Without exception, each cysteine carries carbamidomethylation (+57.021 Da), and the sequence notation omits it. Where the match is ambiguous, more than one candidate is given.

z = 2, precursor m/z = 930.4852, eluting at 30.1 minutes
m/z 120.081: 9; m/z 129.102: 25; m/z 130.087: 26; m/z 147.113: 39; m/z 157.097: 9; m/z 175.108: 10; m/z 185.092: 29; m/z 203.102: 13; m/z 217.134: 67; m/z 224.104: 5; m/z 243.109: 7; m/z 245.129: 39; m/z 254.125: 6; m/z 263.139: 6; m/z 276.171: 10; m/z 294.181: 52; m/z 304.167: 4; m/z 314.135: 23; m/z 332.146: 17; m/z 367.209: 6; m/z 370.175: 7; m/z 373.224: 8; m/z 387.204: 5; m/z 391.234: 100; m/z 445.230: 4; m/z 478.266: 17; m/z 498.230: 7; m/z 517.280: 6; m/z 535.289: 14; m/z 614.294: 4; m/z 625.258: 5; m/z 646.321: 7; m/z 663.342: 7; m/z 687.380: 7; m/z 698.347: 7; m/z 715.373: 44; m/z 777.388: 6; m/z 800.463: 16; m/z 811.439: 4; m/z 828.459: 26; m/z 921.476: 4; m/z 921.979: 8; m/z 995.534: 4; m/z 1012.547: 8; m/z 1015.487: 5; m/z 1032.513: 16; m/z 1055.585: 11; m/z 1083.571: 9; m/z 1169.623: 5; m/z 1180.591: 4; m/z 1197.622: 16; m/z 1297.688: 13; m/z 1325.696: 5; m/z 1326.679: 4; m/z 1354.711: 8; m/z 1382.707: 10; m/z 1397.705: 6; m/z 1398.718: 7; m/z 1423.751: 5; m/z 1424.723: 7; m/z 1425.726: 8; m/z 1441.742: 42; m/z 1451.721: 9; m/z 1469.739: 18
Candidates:
* TTEINRLPSANQGSPFK (very high)
PTMs: none; Formula: C80H130N24O27; Calculated mass: 1858.9537 Da; Mass error: +1.1 ppm; Matched intensity: 89%; Bonds covered: 13 of 16; Observed mass: 1858.956 Da; Stretches of unproven order: N5-R6, P8-S9
Fragment annotation:
- y1+, 147.11
- y2+, 294.18
- y3+, 391.23
- y4+, 478.27
- y5+, 535.29
- y6+, 663.34
- y7+, 777.39
- y10+, 1032.51
- b2+, 203.10
- b3+, 332.15
- b4+, 445.23
- b6+, 715.37
- b7+, 828.46
- b9+, 1012.55
- b10+, 1083.57
- b11+, 1197.62
- b13+, 1382.71
- b14+, 1469.74
- y1-H2O+, 129.10
- y1-NH3+, 130.09
- y2-H2O+, 276.17
- y3-H2O+, 373.22
- y5-H2O+, 517.28
- y6-NH3+, 646.32
- y10-NH3+, 1015.49
- y13-NH3+, 1398.72
- b2-H2O+, 185.09
- b3-H2O+, 314.14
- b6-NH3+, 698.35
- b7-NH3+, 811.44
- b11-NH3+, 1180.59
- b14-H2O+, 1451.72
- a2+, 175.11
- a6+, 687.38
- a7+, 800.46
- a10+, 1055.59
- a11+, 1169.62
- a13+, 1354.71
- a14+, 1441.74
- p-H2O++, 921.48
- p-NH3++, 921.98
- internal-PF-CO, 217.13
- internal-NQ, 243.11
- internal-PF, 245.13
- internal-PSAN, 370.18
- internal-PSANQ, 498.23
- immonium F, 120.08

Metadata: Recorded for this sample: run type: standard. Fragmentation was done with HCD. Origin: chemical peptide synthesis.